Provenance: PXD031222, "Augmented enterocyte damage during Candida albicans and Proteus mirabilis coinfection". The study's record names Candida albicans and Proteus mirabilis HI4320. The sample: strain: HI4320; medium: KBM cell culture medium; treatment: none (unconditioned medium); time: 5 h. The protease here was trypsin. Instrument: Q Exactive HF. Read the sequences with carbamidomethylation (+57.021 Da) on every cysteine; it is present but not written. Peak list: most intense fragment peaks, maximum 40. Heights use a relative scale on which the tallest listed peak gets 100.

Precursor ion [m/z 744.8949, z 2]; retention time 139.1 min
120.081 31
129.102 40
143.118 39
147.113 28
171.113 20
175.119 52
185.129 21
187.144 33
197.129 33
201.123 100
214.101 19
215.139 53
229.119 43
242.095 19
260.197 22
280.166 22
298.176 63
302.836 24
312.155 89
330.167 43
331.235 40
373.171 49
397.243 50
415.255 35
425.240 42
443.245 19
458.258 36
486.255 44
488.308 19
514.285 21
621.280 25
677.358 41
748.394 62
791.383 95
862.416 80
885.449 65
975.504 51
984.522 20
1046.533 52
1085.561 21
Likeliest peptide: DITLALAGICQASR
Certainty: 99%
Mods: only the fixed ones
Matched intensity: 57%
Bonds covered: 8 of 13
Neutral mass: 1487.775 Da
Order taken from the database: D1-I2, G8-I9, C10-S13
Peak annotations: {"201.12": "a2", "791.38": "y7", "312.16": "b3-H2O", "862.42": "y8", "215.14": "internal IT", "175.12": "y1", "1046.53": "y10", "975.50": "y9", "229.12": "b2", "330.17": "b3", "425.24": "b4-H2O", "143.12": "internal GI-CO", "415.26": "a4", "197.13": "internal IT-H2O", "187.14": "internal IT-CO", "621.28": "y5", "514.29": "b5", "185.13": "internal LA", "171.11": "internal GI", "443.25": "b4"}